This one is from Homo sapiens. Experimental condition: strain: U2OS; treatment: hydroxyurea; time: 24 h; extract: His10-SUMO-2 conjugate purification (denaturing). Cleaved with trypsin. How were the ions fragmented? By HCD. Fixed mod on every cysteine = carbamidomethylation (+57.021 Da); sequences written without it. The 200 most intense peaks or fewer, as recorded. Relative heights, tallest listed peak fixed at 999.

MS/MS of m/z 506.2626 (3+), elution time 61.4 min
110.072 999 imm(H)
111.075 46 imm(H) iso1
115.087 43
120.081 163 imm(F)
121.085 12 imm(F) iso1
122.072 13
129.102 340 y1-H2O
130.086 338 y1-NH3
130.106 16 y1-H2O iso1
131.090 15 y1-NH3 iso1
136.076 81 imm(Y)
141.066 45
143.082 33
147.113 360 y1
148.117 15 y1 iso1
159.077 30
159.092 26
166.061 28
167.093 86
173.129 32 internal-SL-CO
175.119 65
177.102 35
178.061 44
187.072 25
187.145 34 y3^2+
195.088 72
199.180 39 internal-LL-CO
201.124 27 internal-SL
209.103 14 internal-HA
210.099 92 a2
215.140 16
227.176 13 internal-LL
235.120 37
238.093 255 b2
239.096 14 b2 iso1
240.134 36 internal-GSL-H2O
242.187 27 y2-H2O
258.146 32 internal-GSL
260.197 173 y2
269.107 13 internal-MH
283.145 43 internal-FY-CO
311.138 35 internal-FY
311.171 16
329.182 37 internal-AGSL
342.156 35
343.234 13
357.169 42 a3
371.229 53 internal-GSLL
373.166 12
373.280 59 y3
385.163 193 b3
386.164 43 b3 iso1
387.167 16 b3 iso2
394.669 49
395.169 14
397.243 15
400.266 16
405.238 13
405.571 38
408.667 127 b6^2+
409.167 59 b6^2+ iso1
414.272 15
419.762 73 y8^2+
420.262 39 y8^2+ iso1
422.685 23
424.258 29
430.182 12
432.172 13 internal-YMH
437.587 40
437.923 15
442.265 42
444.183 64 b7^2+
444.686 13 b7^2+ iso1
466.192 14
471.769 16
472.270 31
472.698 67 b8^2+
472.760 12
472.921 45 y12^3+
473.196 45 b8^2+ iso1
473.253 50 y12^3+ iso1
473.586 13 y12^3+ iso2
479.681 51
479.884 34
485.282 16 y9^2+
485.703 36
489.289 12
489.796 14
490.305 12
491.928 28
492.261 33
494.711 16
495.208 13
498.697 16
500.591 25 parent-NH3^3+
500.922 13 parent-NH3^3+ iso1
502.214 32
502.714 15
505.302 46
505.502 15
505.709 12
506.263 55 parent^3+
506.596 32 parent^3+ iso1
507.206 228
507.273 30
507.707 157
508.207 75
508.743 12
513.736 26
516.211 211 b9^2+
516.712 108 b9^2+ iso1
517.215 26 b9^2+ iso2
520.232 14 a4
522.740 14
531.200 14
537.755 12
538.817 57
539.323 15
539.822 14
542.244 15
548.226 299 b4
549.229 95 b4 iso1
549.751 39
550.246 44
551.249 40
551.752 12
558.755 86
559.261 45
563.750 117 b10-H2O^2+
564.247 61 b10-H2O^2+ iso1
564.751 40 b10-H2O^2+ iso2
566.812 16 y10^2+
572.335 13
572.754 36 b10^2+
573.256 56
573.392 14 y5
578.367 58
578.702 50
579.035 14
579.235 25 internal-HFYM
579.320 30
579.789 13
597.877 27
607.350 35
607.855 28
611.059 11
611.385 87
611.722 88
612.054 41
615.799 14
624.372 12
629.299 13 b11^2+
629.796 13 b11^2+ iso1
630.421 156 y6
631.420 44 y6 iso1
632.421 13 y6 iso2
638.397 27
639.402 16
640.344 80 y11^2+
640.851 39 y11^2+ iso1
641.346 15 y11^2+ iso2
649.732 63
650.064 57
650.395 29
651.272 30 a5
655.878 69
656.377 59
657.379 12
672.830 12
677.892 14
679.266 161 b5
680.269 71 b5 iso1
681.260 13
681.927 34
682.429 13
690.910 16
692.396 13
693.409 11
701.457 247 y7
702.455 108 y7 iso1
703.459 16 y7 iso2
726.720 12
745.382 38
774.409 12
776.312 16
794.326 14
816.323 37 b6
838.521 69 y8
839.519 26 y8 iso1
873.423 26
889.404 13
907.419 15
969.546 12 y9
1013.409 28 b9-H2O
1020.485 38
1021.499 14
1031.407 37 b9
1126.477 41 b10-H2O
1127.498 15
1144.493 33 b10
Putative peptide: (carb)-GHFYMHAGSLLLK, 0.99
Modifications: carbamylation on the N-terminus; Chemical formula: C70H105N19O17S; Precursor mass error: +0.2 ppm; Bonds covered: 12 of 12